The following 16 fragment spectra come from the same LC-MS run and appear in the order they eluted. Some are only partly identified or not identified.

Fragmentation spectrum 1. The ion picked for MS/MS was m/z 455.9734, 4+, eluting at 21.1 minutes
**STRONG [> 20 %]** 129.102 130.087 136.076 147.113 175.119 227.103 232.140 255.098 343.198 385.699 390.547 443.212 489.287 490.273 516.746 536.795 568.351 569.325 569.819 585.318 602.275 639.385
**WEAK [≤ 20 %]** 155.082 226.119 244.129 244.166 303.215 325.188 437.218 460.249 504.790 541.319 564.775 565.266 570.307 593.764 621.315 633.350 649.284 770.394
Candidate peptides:
- DKVFQGNFDNDTHRK | 99%
Precursor error: +2.4 ppm | Share of listed intensity explained: 43%
Explained peaks: y1-H2O (129.102), y1-NH3 (130.087), y1 (147.113), b2-H2O (226.119), b2-NH3 (227.103), b2 (244.129), y2 (303.215), b3-H2O (325.188), b3 (343.198), y6^2 (385.699), y7^2 (443.212), b4 (490.273), y8^2 (516.746), y4 (541.319), y10-NH3^2 (593.764), y10^2 (602.275), y6 (770.394)

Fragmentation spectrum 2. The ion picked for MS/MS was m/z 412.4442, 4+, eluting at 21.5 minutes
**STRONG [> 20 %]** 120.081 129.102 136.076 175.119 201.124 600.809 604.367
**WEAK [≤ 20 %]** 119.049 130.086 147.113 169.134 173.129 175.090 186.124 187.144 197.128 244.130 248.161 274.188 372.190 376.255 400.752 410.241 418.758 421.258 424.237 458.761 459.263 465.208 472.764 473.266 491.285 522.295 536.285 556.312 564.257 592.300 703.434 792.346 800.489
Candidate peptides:
- MAGKDPTHGC(cam)GNFVR | 60%
Explained peaks: Imm-F (120.081), a2 (175.090), y1 (175.119), y2 (274.188), y3 (421.258), y8-NH3^2 (465.208), y10-NH3^2 (564.257), y7-NH3 (792.346)

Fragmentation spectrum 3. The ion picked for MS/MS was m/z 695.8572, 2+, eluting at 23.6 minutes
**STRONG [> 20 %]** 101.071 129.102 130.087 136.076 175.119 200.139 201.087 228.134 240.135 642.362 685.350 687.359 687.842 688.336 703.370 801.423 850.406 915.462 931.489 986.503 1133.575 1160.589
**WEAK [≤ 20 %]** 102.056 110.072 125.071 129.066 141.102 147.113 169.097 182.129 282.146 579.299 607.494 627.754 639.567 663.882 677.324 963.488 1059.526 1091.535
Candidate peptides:
- EAVQLM(ox)AEAEKR | 99%
Precursor error: +5.5 ppm | Share of listed intensity explained: 28%
Explained peaks: Imm-Q (101.071), a1 (102.056), y1 (175.119), b2 (201.087), b3-H2O (282.146), y6-H2O (685.350), b6 (688.336), y6 (703.370), y7 (850.406), y8 (963.488), y9 (1091.535)

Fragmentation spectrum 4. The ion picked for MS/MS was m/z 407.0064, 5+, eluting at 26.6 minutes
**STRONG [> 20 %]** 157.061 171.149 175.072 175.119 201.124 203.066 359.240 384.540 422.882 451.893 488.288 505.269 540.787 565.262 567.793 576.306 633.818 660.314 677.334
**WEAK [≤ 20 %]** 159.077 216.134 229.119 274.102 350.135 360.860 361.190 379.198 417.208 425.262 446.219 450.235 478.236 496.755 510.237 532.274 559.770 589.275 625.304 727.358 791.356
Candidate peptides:
- SKYADLSDAANRNHEALR | 99%
Precursor error: +1.3 ppm | Share of listed intensity explained: 78%
Explained peaks: int(SD-CO) (175.072), y1 (175.119), int(LS) (201.124), int(SD) (203.066), b2 (216.134), int(DL) (229.119), int(SDA) (274.102), int(YAD) (350.135), y3 (359.240), y9^3 (360.860), b3-H2O (361.190), b3 (379.198), y10^3 (384.540), y11^3 (422.882), b4 (450.235), y12^3 (451.893), y4 (488.288), y8-NH3^2 (496.755), y8^2 (505.269), y9-NH3^2 (532.274), y9^2 (540.787), b5 (565.262), y10-NH3^2 (567.793), y10^2 (576.306), y11-NH3^2 (625.304), y11^2 (633.818), y12^2 (677.334)

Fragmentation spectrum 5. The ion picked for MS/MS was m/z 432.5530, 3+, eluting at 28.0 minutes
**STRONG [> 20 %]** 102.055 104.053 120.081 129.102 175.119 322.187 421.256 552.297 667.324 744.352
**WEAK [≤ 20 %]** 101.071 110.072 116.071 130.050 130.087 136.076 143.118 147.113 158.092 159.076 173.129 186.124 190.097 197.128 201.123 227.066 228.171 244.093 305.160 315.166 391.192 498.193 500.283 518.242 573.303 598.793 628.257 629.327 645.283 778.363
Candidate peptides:
- VKGTNEDMVFR | 99%
Precursor error: +2.5 ppm | Share of listed intensity explained: 66% | Protein: EGF-like repeat and discoidin I-like domain-containing protein 3 (EDIL3, O43854) | Organism: Homo sapiens
Explained peaks: Imm-E (102.055), Imm-M (104.053), Imm-F (120.081), y1-NH3 (158.092), int(GT) (159.076), y1 (175.119), int(KG) (186.124), b2 (228.171), int(NE) (244.093), y2-NH3 (305.160), b6^2 (315.166), y2 (322.187), y3 (421.256), b5 (500.283), y4 (552.297), y10^2 (598.793), b6 (629.327), y5 (667.324), b7 (744.352), y6-H2O (778.363)

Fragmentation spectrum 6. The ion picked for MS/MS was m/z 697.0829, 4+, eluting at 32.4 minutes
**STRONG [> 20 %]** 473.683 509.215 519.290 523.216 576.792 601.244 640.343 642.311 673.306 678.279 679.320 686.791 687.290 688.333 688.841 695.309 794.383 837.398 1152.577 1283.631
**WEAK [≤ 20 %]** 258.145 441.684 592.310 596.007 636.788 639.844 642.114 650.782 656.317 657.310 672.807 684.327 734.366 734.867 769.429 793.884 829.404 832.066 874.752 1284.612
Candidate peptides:
- TM(ox)HGHDHNVSSVAIMPNGDHIVSASR | 90%
Precursor error: +7.3 ppm | Share of listed intensity explained: 58%
Explained peaks: int(SVA) (258.145), b8^2 (473.683), y5 (519.290), b9^2 (523.216), y11^2 (576.792), b11-H2O^2 (601.244), y12^2 (642.311), b12-H2O^2 (650.782), b13-NH3^2 (686.791), b13-NH3^2 isotope (687.290), b13^2 (695.309), y14^2 (734.366), y14^2 isotope (734.867), y7 (769.429), y11 (1152.577), y12 (1283.631)

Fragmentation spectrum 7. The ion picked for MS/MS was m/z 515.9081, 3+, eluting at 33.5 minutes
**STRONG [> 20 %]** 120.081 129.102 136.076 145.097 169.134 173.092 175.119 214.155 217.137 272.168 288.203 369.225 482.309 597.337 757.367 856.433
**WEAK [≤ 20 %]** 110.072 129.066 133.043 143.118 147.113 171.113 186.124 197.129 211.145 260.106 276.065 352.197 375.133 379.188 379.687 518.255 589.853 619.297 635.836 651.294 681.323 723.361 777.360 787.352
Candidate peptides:
- LMPDKESM(ox)YYPR | 90%
Precursor error: +1.4 ppm | Share of listed intensity explained: 15% | Protein: Ganglioside-induced differentiation-associated protein 1 (GDAP1, Q8TB36) | Organism: Homo sapiens
Explained peaks: Imm-Y (136.076), y1 (175.119), a2 (217.137), y2 (272.168), y10-CH4SO^2 (619.297), y10^2 (651.294)

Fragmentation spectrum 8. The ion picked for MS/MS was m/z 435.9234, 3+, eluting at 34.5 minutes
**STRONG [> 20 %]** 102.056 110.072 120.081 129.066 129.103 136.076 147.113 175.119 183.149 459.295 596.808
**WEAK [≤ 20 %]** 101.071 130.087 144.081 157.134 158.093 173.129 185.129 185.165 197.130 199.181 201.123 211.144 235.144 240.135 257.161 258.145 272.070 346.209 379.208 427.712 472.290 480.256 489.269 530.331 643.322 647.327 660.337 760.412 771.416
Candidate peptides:
- VKVTFNSALAQK | 90%
Precursor error: +2.4 ppm | Share of listed intensity explained: 39%
Explained peaks: Imm-Q (101.071), Imm-F (120.081), y1-H2O (129.103), y1-NH3 (130.087), y1 (147.113), b2-NH3 (211.144), y2-H2O (257.161), y2-NH3 (258.145), y3 (346.209), y4 (459.295), y5 (530.331)

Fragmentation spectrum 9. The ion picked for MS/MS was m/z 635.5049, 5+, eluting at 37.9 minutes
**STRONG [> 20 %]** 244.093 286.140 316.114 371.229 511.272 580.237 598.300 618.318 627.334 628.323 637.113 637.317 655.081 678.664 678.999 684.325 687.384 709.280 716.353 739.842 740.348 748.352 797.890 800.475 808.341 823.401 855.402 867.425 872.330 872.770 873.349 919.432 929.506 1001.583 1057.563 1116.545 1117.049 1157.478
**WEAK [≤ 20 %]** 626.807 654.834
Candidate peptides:
- (ac)-SGEENPASKPTPVQDVQGDGRWM(ox)SLHHR | 90%
Precursor error: +4.3 ppm | Share of listed intensity explained: 46% | Protein: Platelet-activating factor acetylhydrolase IB subunit alpha1 (PAFAH1B3, Q15102) | Organism: Homo sapiens
Explained peaks: b3 (316.114), y9^2 (598.300), y17^3 (678.664), y17^3 isotope (678.999), y11^2 (684.325), b7-H2O (709.280), y12-CH4SO^2 (716.353), y12-NH3^2 (739.842), y12-NH3^2 isotope (740.348), y12^2 (748.352), y13^2 (797.890), y14-CH4SO^2 (823.401), y14^2 (855.402), y15^2 (919.432), y19^2 (1116.545), y19^2 isotope (1117.049)

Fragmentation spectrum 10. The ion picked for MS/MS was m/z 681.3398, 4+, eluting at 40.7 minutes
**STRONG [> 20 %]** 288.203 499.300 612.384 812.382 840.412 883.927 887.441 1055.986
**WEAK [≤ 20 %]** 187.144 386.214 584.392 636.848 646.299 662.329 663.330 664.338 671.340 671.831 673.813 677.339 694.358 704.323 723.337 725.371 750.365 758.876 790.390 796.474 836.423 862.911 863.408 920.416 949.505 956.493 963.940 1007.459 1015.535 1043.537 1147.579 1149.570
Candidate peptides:
- RQTILPSC(cam)SYEDKEKPNC(cam)LDLR | 99%
Precursor error: +3.2 ppm | Share of listed intensity explained: 73%
Explained peaks: y2 (288.203), b3 (386.214), b4 (499.300), a5 (584.392), b5 (612.384), y10^2 (636.848), y11^2 (694.358), y17^3 (704.323), y12-NH3^2 (750.365), y12^2 (758.876), y6 (790.390), b7 (796.474), b20^3 (812.382), y13^2 (840.412), y14^2 (883.927), y7 (887.441), b8 (956.493), y15^2 (963.940), y16^2 (1007.459), y8 (1015.535), b9 (1043.537), y17^2 (1055.986)

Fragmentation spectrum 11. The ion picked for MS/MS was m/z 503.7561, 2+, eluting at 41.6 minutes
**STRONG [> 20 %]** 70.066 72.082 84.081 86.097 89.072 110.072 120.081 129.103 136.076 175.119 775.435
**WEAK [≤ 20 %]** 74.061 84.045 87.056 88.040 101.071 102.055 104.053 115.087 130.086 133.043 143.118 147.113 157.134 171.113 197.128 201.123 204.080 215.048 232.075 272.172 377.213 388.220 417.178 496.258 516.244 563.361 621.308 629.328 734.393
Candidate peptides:
- AC(cam)PDGFVLK | 90%
Precursor error: +2.3 ppm | Share of listed intensity explained: 60%
Explained peaks: Imm-P (70.066), Imm-V (72.082), Imm-K-NH3 (84.081), Imm-L/I (86.097), Imm-D (88.040), Imm-F (120.081), y1-H2O (129.103), y1-NH3 (130.086), Imm-C(cam) (133.043), y1 (147.113), a2 (204.080), b2 (232.075), y7^2 (388.220), int(PDGF) (417.178), int(PDGFV) (516.244), y5 (563.361), int(PDGFVL) (629.328), y7 (775.435)

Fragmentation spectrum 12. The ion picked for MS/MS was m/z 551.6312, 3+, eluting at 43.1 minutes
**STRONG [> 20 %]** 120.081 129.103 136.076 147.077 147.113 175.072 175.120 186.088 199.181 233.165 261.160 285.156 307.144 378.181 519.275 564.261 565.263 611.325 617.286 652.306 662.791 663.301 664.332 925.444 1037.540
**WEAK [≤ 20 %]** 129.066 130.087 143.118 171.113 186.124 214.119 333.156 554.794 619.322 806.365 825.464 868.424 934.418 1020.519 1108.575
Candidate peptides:
- IFANVAPDTINNHVK | 90%
Precursor error: +2.2 ppm | Share of listed intensity explained: 44% | Protein: Nuclear receptor-binding protein (Nrbp1, D3YUV1) | Organism: Mus musculus
Explained peaks: Imm-F (120.081), y1-H2O (129.103), y1-NH3 (130.087), y1 (147.113), a2 (233.165), b2 (261.160), int(ANV) (285.156), int(FAN) (333.156), y9^2 (519.275), y10^2 (554.794), y5 (611.325), y7 (825.464), y9-NH3 (1020.519), y9 (1037.540), y10 (1108.575)

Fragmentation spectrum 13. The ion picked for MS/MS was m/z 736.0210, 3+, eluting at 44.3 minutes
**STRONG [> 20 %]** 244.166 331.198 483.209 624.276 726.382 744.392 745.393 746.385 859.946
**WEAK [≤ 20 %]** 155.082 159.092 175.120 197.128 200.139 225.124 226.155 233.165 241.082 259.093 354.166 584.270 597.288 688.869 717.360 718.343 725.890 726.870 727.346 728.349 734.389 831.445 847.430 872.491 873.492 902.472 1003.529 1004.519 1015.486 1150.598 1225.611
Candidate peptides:
- GPSENVSQEQFTASM(ox)SHLLK | 90%
Precursor error: +1.8 ppm | Share of listed intensity explained: 8% | Protein: MTOR-associated protein MEAK7 (MEAK7, Q6P9B6) | Organism: Homo sapiens
Explained peaks: b2 (155.082), b6 (584.270), y7 (831.445), y9 (1003.529), y10 (1150.598)

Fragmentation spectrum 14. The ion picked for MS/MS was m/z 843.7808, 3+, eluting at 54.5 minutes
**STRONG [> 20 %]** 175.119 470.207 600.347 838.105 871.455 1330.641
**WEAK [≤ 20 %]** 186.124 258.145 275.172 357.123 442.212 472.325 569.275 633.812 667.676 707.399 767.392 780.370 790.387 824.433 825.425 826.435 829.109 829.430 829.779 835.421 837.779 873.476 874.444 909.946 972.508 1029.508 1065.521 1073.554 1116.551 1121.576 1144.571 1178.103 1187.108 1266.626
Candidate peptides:
- RQIQSLTC(cam)EVDGLRGTNEALLR | 90%
Precursor error: +3.0 ppm | Share of listed intensity explained: 50%
Explained peaks: y1 (175.119), y4 (472.325), y11^2 (600.347), y13^2 (707.399), parent-H2O^3 (837.779), parent-NH3^3 (838.105), y8 (873.476), b18^2 (1029.508), b9 (1116.551), b20^2 (1121.576), b21^2 (1178.103), y21^2 (1187.108), b11 (1330.641)

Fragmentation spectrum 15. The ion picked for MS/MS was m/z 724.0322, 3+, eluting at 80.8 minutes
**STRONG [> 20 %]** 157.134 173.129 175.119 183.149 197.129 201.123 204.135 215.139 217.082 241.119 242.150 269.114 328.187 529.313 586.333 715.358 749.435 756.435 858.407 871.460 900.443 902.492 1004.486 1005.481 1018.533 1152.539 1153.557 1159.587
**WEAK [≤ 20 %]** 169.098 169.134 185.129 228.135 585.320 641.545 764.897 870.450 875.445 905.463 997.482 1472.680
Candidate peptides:
- RPVFNEDFFFDGLGPASVR | 90%
Precursor error: +4.8 ppm | Share of listed intensity explained: 47% | Protein: C2 calcium-dependent domain-containing protein 4C (C2CD4C, Q8TF44) | Organism: Homo sapiens
Explained peaks: int(PA) (169.098), int(PV-CO) (169.134), y1 (175.119), int(PV) (197.129), int(GLG) (228.135), y5 (529.313), y6 (586.333), y8 (756.435), b7 (858.407), y9 (871.460), b8 (1005.481), y10 (1018.533), b9 (1152.539)

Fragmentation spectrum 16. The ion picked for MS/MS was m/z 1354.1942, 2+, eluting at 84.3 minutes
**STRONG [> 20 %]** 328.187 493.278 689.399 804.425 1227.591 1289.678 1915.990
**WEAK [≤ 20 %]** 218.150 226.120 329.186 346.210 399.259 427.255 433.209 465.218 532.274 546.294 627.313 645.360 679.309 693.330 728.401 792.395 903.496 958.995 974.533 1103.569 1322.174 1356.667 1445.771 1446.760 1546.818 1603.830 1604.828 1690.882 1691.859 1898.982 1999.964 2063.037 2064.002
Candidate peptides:
- VIDVFAM(ox)PQSGTGVSVEAVDPVFQAK | 99%
Precursor error: +6.0 ppm | Share of listed intensity explained: 78%
Explained peaks: y2 (218.150), int(PQ) (226.120), b3 (328.187), y3-NH3 (329.186), y3 (346.210), a4 (399.259), b4 (427.255), int(DVFA) (433.209), int(VFAM(ox)) (465.218), y4 (493.278), b6 (645.360), y6 (689.399), b7-CH4SO (728.401), b7 (792.395), y7 (804.425), y8 (903.496), y9 (974.533), y10 (1103.569), y12 (1289.678), y14 (1445.771), y15 (1546.818), y16 (1603.830), b16 (1604.828), y17 (1690.882), y19-NH3 (1898.982), y19 (1915.990), y20 (2063.037)

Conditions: Species in the dataset: Homo sapiens and Mus musculus. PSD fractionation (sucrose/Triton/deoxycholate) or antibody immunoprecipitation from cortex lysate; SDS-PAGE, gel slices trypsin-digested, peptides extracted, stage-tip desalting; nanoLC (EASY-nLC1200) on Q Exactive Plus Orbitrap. Sample details: strain: hiPSC-derived induced neurons; material: induced neurons; time: 3 weeks; extract: postsynaptic density fraction. Protease used: trypsin. Fragmentation was carried out by HCD.